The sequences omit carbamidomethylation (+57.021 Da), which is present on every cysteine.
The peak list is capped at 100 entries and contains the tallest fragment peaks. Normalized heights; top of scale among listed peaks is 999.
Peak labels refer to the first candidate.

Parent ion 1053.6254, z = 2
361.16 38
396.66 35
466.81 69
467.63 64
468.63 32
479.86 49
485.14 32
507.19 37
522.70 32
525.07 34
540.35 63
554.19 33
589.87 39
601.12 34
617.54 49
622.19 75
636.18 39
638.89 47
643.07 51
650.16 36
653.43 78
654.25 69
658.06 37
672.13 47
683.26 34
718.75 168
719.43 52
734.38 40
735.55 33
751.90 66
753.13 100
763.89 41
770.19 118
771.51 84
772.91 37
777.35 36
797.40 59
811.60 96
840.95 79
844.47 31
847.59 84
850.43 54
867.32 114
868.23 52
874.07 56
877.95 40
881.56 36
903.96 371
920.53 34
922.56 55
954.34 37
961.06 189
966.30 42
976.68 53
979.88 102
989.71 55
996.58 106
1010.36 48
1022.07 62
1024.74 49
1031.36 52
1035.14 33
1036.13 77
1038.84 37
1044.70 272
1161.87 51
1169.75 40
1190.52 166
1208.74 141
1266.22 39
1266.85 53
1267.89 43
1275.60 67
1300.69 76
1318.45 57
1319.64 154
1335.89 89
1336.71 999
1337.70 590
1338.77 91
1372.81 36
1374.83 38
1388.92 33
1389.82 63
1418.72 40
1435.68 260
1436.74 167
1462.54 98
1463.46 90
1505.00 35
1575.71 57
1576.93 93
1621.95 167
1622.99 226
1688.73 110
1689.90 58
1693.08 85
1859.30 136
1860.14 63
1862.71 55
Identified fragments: 361.16 = y3; 996.58 = y9; 1336.71 = y13; 1435.68 = y14; 718.75 = y14++; 1621.95 = y16; 811.60 = y16++; 1693.08 = y17; 903.96 = y18++; 961.06 = y19++; 485.14 = b5; 770.19 = b8; 867.32 = b9; 1462.54 = b15; 1575.71 = b16; 1688.73 = b17; 1319.64 = y13-NH3; 1418.72 = y14-NH3; 525.07 = b6-NH3; 753.13 = b8-NH3; 850.43 = b9-NH3; 1044.70 = precursor-H2O++; 868.23 = b9 iso1; 1337.70 = y13 iso1; 1436.74 = y14 iso1; 1463.46 = b15 iso1; 1689.90 = b17 iso1
Peptide call: SVINAGEVPATARPVLLGITK (confidence 99%)
Mods: none | Chemical formula: C94H164N26O28 | Monoisotopic mass: 2105.2208 Da | Error: +7.3 ppm | Matched intensity: 52% | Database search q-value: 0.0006

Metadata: The origin of the sample is Trichococcus patagoniensis. Sample details: strain: DSM 18806T; material: cells; treatment: growth at 30 °C; extract: French press lysate, in-gel tryptic digest; fraction: gel slice d. Proteins were cut into peptides with trypsin. Precursors were fragmented using CID; instrument: LTQ Orbitrap. The fragment scans are low resolution (about ±0.5 m/z).